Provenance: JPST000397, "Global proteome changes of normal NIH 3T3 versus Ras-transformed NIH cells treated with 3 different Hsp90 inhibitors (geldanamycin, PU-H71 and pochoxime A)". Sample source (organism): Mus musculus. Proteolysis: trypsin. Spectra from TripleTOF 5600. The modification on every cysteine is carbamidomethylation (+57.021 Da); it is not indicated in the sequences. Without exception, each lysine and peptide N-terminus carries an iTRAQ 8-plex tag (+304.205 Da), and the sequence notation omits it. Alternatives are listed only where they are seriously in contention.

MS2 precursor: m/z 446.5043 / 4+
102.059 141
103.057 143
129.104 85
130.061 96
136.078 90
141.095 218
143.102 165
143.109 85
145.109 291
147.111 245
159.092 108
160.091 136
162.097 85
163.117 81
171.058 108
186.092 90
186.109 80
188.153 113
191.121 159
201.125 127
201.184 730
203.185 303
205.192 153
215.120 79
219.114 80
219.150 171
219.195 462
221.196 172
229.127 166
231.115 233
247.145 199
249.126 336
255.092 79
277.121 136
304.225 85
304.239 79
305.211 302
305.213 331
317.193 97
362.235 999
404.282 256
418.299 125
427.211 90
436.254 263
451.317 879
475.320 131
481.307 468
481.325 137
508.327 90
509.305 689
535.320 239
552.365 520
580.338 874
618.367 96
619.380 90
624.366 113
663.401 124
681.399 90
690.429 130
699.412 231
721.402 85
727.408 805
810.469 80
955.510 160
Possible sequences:
1. GFAFVEFETK (very strong)
Formula: C71[13C]14H127N17[15N]2O22
Monoisotopic mass: 1781.9813 Da
Precursor error: +3.8 ppm
Observed mass: 1781.988 Da
Peak annotations:
  362.235 b1
  451.317 y1
  580.338 b3
  727.408 b4
  509.305 b2
  552.365 y2
  481.307 a2
  305.211 intact tag
  699.412 a4
  955.510 b6
  663.401 y3-H2O
  681.399 y3
  810.469 y4-H2O